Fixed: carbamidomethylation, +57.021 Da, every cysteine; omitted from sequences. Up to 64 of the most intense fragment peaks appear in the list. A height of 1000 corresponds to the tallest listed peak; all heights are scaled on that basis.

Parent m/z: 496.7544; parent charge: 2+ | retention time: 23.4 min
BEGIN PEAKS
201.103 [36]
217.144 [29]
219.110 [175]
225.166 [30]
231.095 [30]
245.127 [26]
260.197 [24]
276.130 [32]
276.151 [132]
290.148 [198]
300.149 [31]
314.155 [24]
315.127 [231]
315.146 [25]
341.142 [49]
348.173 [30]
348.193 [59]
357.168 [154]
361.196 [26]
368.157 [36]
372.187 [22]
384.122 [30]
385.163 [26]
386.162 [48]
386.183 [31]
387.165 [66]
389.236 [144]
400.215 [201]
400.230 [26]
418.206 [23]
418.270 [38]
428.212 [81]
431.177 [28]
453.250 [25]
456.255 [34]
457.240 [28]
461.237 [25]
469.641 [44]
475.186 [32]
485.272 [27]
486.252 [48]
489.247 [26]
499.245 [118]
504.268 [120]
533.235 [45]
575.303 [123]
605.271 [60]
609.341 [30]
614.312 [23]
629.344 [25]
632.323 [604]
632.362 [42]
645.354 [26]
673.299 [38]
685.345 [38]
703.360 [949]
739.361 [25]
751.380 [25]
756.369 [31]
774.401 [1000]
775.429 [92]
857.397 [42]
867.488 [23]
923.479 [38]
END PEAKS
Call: AFAAGADIKE (high, 99%)
Chemical formula: C44H69N11O15; Theoretical neutral mass: 991.4975 Da; Precursor error: -3.2 ppm; Share of listed intensity explained: 66%; Backbone bonds with an ion: 8 of 9; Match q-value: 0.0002; Protein: enoyl-CoA hydratase (CCNA_00006, A0A0H3C490); Organism: Caulobacter vibrioides; Stretches of unproven order: K9-E10
Peak identities: [(201.103, "b2-H2O"), (219.110, "b2"), (276.151, "y2"), (290.148, "b3"), (315.127, "int. AGAD"), (389.236, "y3"), (418.206, "b5"), (461.237, "y9(2+)"), (486.252, "y4-H2O"), (489.247, "b6"), (504.268, "y4"), (575.303, "y5"), (614.312, "y6-H2O"), (632.323, "y6"), (685.345, "y7-H2O"), (703.360, "y7"), (774.401, "y8")]

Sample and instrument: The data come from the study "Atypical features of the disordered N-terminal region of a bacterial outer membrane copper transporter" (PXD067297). The biological source of the sample is Caulobacter vibrioides NA1000. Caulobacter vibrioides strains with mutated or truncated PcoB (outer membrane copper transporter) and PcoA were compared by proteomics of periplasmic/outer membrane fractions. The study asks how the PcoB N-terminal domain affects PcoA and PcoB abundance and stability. The sample: strain: NA1000; medium: PYE. The proteins had been digested by trypsin. Spectra were acquired on timsTOF Pro.